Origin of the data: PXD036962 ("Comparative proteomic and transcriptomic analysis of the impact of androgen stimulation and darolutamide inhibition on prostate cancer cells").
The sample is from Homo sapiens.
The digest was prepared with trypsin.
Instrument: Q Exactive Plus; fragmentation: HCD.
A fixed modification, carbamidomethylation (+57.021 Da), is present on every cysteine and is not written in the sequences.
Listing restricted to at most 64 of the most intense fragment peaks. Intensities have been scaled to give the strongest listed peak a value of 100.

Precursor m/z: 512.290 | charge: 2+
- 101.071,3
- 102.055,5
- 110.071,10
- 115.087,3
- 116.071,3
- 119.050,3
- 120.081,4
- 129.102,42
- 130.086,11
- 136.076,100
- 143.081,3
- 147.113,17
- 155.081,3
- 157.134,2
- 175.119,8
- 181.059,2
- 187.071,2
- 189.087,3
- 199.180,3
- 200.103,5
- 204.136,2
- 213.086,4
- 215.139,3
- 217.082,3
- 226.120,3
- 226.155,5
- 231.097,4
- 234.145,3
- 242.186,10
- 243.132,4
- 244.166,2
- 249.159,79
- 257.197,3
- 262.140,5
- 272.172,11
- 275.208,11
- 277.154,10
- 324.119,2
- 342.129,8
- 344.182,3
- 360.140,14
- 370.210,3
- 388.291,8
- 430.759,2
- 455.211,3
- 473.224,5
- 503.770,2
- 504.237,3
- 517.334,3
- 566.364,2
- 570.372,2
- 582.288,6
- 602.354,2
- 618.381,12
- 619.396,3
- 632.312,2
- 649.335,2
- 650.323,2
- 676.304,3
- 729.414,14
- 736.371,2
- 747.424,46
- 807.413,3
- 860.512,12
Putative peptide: YIETELKK
Estimated confidence: firm, 99%
Could also be: none in contention
Backbone bonds with an ion: 7 of 7 | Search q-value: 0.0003 | Precursor neutral mass: 1022.565 Da | Residues whose order the peaks leave open: none
Peak labels:
- 101.071,3 ?
- 102.055,5 Imm-E
- 110.071,10 ?
- 115.087,3 ?
- 116.071,3 ?
- 119.050,3 ?
- 120.081,4 ?
- 129.102,42 y1-H2O
- 130.086,11 y1-NH3
- 136.076,100 Imm-Y
- 143.081,3 ?
- 147.113,17 y1
- 155.081,3 ?
- 157.134,2 ?
- 175.119,8 ?
- 181.059,2 ?
- 187.071,2 ?
- 189.087,3 ?
- 199.180,3 ?
- 200.103,5 ?
- 204.136,2 ?
- 213.086,4 ET-H2O internal
- 215.139,3 IE-CO internal
- 217.082,3 ?
- 226.120,3 ?
- 226.155,5 ?
- 231.097,4 ET internal
- 234.145,3 ?
- 242.186,10 LK internal
- 243.132,4 IE internal
- 244.166,2 ?
- 249.159,79 a2
- 257.197,3 y2-H2O
- 262.140,5 ?
- 272.172,11 ?
- 275.208,11 y2
- 277.154,10 b2
- 324.119,2 ?
- 342.129,8 ETE-H2O internal
- 344.182,3 IET internal
- 360.140,14 ETE internal
- 370.210,3 ?
- 388.291,8 y3
- 430.759,2 y7 2+
- 455.211,3 ?
- 473.224,5 IETE internal
- 503.770,2 ?
- 504.237,3 ?
- 517.334,3 y4
- 566.364,2 ?
- 570.372,2 ?
- 582.288,6 ?
- 602.354,2 ?
- 618.381,12 y5
- 619.396,3 ?
- 632.312,2 ?
- 649.335,2 ?
- 650.323,2 ?
- 676.304,3 ?
- 729.414,14 y6-H2O
- 736.371,2 ?
- 747.424,46 y6
- 807.413,3 ?
- 860.512,12 y7